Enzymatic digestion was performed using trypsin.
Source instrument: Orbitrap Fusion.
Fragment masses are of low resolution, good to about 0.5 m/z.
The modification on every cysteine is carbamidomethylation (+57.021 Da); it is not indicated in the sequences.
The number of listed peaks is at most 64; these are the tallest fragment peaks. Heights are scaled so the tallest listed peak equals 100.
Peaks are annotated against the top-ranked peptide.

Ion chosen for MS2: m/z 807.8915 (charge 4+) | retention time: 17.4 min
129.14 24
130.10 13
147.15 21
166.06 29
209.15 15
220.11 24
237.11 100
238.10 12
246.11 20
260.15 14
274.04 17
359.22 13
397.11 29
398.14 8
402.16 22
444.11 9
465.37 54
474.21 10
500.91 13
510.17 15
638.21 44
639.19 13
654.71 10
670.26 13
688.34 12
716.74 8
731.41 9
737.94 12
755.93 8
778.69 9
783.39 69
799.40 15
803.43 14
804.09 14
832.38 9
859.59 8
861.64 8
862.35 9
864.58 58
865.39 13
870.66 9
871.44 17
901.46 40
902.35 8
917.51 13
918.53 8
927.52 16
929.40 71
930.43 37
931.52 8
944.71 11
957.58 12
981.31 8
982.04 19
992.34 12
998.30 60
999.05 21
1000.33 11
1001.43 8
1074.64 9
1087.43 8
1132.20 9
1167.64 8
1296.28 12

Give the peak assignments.
y_1-H2O	129.14
y_1	147.15
a_2	209.15
b_2	237.11
y_2	260.15
y_3	359.22
b_3	397.11
b_3 M+1	398.14
y_8²⁺	465.37
y_4	474.21
y_9²⁺	500.91
b_4	510.17
b_5	638.21
b_5 M+1	639.19
y_18³⁺	654.71
y_20³⁺	716.74
y_6	731.41
b_13²⁺	755.93
y_22³⁺	778.69
prec-H2O⁴⁺	803.43
y_7	832.38
b_15-H2O²⁺	861.64
y_24³⁺	864.58
y_17²⁺	917.51
b_16²⁺	927.52
y_8	929.40
y_8 M+1	930.43
b_26³⁺	957.58
y_18²⁺	981.31
y_27³⁺	998.30
y_20²⁺	1074.64
y_10	1087.43
y_21²⁺	1132.20
y_22²⁺	1167.64
y_24²⁺	1296.28

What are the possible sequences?
VHCIQPCADSVKDETISSNSAPTKEDVLK
ID confidence: almost certain, 99%

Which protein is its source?
Integrator complex subunit 9 (IntS9, Q95TS5, Drosophila melanogaster), residues 548 to 576.

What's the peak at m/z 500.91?
m/z 500.91 is identified as y_9²⁺, representing the last 9 residues (APTKEDVLK), charge 2+.

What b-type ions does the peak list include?
b2, b3, b4, b5, b13, b16 and b26.

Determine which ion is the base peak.
It is b_2 at m/z 237.11: the first 2 residues (VH), charge 1+.